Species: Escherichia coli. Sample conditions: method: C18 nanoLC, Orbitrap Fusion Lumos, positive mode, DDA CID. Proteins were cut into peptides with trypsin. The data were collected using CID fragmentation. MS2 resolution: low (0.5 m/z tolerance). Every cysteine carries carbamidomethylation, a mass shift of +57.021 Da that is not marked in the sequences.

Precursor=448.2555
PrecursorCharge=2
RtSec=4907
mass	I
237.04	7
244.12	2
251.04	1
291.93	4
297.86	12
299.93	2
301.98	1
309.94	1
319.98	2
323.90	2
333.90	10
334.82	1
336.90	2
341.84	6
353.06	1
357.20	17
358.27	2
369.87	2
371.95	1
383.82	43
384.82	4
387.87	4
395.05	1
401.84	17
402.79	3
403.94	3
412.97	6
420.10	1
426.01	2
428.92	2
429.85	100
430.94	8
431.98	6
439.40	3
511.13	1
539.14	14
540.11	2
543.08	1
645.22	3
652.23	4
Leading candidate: (pyro)-QQLWIPK (80%)
Observed mass: 894.496 Da
Ion assignments: y3 (357.20), b4 (539.14), b5 (652.23), y3 isotope (358.27), b4 isotope (540.11)